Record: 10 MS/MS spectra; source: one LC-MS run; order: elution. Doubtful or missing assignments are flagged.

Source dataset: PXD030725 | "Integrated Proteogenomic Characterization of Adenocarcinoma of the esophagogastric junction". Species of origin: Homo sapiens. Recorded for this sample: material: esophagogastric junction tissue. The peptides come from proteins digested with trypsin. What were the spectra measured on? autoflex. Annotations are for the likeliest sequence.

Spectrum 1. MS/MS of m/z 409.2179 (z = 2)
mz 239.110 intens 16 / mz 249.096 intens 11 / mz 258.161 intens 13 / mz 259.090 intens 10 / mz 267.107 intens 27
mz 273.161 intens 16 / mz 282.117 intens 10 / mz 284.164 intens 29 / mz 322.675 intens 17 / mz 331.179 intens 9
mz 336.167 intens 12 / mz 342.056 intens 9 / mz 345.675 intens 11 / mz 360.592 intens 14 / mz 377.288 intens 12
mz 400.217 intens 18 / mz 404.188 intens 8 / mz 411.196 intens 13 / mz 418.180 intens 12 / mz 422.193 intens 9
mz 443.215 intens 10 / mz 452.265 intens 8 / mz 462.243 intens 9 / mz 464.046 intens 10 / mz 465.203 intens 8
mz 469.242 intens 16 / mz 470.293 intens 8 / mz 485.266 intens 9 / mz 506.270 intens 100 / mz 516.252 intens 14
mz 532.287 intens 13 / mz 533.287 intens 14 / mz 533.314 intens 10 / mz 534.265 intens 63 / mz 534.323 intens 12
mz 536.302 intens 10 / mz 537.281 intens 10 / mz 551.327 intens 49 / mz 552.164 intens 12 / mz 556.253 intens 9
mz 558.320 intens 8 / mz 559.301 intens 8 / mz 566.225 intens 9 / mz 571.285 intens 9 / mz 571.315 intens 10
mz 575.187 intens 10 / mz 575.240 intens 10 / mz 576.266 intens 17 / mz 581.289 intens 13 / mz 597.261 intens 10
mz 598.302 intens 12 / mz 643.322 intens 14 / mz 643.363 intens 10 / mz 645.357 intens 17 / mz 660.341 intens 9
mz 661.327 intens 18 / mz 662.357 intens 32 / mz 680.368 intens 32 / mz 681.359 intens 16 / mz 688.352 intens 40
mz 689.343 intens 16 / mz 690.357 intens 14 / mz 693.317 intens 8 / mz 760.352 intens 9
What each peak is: 551.33 is y5; 680.37 is y6 +E; 267.11 is b2 +HE; 534.27 is b5 +GPL; 336.17 is b6 2+ +H; 662.36 is y6-H2O; 249.10 is b2-H2O; 516.25 is b5-H2O; 239.11 is a2; 506.27 is a5; 400.22 is prec-H2O 2+
Putative peptide: HEGPLHK, 50%

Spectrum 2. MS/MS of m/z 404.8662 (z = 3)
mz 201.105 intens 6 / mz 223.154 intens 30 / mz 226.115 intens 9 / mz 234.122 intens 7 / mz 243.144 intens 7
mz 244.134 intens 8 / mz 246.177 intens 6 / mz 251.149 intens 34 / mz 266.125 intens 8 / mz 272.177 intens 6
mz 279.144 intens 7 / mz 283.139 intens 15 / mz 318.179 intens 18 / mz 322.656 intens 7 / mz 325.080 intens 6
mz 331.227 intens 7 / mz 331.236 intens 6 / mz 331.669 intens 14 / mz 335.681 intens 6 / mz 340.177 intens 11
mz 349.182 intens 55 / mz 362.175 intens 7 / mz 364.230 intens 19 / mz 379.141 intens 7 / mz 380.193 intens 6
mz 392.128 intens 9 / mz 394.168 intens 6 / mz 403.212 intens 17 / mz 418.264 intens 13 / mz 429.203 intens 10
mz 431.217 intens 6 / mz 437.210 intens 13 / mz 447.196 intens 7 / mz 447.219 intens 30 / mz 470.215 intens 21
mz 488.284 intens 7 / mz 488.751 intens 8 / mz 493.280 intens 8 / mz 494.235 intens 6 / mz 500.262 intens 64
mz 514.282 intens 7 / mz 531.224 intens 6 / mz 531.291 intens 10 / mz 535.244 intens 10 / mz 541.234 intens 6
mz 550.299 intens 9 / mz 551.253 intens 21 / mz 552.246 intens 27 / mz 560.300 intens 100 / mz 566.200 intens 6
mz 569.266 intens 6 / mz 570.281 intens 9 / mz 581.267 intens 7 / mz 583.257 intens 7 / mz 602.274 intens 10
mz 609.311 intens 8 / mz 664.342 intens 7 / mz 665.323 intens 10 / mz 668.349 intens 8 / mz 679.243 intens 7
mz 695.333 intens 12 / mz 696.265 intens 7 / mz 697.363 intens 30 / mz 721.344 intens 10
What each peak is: 272.18 is y2 +PR; 403.21 is y3 +M; 500.26 is y4 +P; 470.22 is b4; 695.33 is b6-H2O
Putative peptide: HFGQDKPMPR, 45%

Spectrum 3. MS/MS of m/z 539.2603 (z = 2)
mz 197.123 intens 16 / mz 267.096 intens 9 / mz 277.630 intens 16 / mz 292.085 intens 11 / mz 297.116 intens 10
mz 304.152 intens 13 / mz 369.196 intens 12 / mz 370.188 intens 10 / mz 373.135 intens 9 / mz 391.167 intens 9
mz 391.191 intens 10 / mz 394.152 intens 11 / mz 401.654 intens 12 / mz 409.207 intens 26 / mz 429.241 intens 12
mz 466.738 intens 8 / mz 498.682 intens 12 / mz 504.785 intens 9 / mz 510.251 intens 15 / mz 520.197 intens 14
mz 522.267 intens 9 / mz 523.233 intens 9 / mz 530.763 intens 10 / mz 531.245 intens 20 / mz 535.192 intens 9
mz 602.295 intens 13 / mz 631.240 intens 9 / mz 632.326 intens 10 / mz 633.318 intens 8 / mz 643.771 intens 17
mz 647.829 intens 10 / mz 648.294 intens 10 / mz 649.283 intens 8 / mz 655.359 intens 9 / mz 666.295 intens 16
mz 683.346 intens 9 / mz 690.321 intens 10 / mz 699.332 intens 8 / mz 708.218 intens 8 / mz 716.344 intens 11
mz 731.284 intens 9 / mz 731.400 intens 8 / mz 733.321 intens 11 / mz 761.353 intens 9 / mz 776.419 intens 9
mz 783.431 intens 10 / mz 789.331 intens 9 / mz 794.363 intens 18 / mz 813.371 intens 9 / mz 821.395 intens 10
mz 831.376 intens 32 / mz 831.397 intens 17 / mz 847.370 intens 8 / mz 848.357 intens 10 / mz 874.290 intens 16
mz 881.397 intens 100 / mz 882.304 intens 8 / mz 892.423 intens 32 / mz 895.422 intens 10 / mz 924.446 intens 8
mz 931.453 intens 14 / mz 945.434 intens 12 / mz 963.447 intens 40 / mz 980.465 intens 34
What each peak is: none made
Putative peptide: unknown

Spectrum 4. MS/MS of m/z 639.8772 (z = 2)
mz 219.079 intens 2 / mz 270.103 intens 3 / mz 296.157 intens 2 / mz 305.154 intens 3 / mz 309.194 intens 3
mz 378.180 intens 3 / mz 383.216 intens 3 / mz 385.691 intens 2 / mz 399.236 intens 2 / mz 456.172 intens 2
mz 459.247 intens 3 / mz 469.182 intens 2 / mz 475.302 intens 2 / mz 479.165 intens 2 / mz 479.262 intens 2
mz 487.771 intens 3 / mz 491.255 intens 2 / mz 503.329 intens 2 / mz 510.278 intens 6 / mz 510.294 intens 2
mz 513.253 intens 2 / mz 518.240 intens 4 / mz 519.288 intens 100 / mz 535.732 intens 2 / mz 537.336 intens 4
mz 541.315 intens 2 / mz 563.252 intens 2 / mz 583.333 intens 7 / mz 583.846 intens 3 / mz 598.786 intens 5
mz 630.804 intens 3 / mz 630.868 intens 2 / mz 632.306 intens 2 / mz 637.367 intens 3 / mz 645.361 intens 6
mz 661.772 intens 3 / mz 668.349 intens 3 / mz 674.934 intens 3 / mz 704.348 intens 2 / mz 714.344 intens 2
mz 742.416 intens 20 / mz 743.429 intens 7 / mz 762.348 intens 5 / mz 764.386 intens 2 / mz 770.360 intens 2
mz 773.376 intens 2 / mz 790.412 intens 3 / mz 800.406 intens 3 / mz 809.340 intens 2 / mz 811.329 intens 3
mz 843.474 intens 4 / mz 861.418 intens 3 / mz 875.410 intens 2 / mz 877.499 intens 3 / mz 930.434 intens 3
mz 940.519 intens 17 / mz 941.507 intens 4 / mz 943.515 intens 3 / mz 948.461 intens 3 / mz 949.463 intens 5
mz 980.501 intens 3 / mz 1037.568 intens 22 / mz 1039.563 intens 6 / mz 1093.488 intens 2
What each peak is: 645.36 is y6; 742.42 is y7 +P; 843.47 is y8 +T; 940.52 is y9 +P; 1037.57 is y10 +P; 519.29 is y10 2+; 583.33 is y11 2+ +K; 537.34 is b5; 510.28 is y10-H2O 2+; 630.87 is prec-H2O 2+; 296.16 is int(PPT)
Putative peptide: IKPPTPAVSNVR, 95%
Elemental formula: C57H99N17O16; Intensity explained: 56%; From protein: Structural maintenance of chromosomes flexible hinge domain-containing protein 1 (SMCHD1, A6NHR9); Position in protein: 1495-1506; Taxon: Homo sapiens; Order not shown by the fragments: A7-R12

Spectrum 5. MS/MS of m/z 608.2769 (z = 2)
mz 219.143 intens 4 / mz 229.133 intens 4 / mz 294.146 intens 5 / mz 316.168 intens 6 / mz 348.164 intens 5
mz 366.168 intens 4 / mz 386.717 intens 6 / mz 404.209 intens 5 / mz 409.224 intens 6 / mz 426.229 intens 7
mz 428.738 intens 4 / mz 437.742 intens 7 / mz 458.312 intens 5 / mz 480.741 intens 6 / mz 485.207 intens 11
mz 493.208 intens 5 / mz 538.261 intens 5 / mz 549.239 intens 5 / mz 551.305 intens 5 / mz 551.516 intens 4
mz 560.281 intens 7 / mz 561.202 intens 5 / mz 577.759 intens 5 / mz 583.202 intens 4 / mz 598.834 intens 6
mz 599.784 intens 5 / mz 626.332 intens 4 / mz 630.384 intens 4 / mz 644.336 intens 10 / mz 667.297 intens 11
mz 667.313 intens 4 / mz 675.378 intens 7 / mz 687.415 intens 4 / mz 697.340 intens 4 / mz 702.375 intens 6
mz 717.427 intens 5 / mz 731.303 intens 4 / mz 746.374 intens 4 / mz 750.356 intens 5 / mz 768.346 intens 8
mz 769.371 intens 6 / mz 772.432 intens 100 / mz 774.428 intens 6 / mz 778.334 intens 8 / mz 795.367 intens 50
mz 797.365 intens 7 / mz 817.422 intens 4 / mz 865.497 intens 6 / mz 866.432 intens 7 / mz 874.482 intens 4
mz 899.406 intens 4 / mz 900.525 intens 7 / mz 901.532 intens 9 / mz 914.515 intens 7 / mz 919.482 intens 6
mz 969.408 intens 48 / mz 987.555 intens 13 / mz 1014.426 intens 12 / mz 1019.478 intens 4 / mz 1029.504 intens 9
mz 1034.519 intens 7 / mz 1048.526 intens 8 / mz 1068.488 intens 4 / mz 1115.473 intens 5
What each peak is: none made
Putative peptide: no peptide assigned

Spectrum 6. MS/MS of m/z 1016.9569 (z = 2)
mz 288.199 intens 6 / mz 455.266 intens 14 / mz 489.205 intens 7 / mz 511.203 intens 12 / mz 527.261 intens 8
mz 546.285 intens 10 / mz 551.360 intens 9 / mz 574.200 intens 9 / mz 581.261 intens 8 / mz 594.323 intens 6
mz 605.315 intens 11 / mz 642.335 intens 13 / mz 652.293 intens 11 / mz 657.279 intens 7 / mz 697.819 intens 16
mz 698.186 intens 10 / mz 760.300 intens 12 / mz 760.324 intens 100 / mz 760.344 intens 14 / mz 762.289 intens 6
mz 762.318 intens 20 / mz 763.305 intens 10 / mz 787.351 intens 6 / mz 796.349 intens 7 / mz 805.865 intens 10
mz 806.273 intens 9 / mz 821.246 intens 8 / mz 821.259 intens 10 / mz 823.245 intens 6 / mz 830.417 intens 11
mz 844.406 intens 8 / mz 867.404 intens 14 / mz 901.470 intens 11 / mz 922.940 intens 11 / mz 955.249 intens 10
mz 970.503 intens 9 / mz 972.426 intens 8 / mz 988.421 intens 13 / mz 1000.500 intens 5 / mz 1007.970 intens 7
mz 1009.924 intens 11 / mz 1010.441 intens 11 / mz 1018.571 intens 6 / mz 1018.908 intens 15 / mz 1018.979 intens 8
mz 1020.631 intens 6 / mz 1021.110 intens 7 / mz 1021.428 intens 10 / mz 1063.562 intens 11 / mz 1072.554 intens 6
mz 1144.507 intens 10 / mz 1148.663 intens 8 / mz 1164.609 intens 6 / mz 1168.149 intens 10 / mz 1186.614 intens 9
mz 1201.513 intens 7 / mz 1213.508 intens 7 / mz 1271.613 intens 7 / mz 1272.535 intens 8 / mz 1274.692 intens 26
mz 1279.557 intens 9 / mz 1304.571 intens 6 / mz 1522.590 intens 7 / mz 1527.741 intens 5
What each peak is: none made
Putative peptide: unknown

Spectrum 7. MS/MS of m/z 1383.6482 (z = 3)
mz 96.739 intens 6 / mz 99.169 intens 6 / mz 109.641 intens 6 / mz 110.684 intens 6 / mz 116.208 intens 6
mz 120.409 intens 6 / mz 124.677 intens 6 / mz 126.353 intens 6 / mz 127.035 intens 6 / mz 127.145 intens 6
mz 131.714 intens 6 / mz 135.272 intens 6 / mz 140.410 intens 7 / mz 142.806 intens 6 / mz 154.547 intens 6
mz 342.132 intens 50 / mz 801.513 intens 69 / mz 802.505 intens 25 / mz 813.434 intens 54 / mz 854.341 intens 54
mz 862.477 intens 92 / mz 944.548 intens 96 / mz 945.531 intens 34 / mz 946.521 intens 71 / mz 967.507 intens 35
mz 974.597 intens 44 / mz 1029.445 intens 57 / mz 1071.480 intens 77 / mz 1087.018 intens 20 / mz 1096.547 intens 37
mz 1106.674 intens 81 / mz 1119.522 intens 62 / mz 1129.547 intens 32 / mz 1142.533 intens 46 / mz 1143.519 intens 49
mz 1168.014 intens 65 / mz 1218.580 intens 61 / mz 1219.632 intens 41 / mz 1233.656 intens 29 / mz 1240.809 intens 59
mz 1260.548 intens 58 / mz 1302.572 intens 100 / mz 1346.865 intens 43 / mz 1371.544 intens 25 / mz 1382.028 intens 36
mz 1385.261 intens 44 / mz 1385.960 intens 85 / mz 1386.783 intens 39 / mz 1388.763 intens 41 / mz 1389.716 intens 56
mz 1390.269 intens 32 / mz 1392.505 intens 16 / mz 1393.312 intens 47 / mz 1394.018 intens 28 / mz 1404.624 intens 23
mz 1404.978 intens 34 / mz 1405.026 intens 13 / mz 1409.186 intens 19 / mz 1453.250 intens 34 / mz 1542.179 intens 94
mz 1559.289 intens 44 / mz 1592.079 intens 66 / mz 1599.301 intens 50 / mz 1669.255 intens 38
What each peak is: none made
Putative peptide: not identified

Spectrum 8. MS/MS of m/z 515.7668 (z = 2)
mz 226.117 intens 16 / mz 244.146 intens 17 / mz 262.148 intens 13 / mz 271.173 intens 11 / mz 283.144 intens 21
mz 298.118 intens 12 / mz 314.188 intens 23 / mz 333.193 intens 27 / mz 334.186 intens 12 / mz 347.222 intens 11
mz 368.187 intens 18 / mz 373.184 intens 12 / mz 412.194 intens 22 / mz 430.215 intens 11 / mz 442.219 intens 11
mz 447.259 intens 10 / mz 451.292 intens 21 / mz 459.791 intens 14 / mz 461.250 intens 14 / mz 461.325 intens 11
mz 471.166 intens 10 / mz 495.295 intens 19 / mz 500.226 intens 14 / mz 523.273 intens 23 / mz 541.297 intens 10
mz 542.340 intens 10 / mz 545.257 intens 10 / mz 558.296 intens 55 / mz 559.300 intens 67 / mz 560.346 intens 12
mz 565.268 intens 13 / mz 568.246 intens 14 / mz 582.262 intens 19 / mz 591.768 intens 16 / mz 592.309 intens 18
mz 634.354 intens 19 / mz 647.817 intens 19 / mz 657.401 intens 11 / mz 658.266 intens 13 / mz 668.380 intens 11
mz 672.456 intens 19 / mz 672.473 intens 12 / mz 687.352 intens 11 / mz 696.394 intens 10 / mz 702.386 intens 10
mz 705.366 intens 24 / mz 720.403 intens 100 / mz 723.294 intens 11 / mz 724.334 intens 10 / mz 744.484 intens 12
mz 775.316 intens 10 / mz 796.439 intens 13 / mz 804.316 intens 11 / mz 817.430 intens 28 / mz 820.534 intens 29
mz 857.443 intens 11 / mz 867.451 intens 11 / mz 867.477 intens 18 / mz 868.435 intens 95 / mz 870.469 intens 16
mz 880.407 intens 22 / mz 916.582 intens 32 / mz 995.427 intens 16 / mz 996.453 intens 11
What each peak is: none made
Putative peptide: none found

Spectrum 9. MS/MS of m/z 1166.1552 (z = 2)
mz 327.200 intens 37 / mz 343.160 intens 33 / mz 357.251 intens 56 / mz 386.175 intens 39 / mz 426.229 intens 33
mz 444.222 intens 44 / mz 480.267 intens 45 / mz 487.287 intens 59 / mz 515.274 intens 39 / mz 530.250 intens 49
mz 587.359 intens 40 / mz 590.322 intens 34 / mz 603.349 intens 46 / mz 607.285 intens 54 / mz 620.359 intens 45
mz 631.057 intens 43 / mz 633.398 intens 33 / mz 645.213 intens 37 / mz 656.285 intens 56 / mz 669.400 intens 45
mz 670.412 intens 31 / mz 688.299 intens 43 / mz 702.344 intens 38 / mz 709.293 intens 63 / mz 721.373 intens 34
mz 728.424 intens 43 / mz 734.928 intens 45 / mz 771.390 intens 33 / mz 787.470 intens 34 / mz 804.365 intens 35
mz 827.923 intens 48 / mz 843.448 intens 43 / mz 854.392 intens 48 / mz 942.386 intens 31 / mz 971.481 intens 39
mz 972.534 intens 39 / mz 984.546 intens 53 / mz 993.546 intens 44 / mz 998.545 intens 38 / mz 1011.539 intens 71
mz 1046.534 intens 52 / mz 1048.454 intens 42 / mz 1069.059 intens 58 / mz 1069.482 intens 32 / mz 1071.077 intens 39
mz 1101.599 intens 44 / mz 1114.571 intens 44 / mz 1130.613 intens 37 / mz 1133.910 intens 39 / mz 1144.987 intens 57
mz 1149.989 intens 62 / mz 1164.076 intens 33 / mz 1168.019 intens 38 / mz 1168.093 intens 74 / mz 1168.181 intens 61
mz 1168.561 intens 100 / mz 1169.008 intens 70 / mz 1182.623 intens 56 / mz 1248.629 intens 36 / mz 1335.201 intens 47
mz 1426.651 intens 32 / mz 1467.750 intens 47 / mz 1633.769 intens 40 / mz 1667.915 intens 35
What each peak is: none made
Putative peptide: no peptide assigned

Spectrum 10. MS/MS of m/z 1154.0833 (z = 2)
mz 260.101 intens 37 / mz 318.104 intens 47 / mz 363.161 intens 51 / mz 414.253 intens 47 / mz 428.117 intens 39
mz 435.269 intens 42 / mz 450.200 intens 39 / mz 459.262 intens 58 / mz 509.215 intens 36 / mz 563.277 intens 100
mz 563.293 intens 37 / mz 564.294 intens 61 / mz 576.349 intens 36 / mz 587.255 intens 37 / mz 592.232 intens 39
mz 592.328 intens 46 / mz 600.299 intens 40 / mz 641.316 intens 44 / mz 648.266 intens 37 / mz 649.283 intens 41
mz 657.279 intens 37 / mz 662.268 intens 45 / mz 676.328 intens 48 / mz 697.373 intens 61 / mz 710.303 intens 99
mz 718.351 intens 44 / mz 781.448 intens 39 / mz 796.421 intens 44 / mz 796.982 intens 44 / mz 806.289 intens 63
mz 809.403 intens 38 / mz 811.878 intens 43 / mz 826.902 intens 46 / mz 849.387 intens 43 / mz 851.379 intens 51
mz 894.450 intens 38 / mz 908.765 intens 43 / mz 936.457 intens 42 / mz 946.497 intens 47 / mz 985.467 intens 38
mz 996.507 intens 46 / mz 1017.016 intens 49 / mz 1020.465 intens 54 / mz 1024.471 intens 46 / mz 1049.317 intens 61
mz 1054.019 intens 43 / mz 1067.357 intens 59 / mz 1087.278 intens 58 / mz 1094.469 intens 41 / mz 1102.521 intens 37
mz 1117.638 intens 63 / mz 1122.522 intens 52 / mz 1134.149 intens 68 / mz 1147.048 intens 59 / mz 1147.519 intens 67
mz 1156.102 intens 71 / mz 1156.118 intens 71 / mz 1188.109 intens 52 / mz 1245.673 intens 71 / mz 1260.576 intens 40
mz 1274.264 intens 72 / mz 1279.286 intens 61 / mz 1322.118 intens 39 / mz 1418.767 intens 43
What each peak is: none made
Putative peptide: no reliable match